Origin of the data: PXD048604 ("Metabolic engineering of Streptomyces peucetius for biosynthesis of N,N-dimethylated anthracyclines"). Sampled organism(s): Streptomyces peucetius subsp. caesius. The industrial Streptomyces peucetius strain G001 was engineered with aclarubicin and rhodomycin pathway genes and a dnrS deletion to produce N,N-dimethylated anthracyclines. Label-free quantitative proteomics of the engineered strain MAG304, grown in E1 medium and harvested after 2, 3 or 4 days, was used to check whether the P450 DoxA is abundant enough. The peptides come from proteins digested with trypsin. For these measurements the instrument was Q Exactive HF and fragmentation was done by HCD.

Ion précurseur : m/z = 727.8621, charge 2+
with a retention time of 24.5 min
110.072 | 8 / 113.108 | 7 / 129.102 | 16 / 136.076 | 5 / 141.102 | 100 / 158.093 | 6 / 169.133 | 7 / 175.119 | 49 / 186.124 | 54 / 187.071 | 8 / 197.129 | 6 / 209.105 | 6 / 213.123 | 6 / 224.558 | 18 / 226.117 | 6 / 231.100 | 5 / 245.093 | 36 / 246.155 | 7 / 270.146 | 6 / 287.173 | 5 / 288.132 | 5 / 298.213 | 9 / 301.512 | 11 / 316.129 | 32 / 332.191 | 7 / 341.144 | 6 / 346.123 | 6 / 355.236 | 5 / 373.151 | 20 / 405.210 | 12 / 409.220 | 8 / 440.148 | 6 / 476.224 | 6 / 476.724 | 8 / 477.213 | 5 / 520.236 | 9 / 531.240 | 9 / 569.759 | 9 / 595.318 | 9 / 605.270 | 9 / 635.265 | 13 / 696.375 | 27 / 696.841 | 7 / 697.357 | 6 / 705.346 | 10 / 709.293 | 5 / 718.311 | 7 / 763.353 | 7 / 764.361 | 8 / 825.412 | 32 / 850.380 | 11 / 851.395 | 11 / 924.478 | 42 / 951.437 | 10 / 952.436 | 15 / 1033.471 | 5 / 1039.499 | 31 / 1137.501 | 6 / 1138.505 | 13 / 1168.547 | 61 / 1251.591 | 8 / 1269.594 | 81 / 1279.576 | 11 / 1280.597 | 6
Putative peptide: (cam)-KTEDVETSVYAR (prob. 0.55); or K(cam)TEDVETSVYAR (prob. 0.35)
The doubt is over which residue is modified.
Observed mass: 1453.710 Da
Peak identities (top candidate): 175.12 y_1 | 246.16 y_2 | 409.22 y_3 | 595.32 y_5 | 696.38 y_6 | 825.41 y_7 | 924.48 y_8 | 1039.50 y_9 | 1168.55 y_10 | 1269.59 y_11 | 186.12 b_1 | 287.17 b_2 | 531.24 b_4 | 1280.60 b_11 | 158.09 y_1-NH3 | 1251.59 y_11-H2O | 270.15 b_2-NH3 | 231.10 internal TE | 346.12 internal TED | 136.08 imm(Y)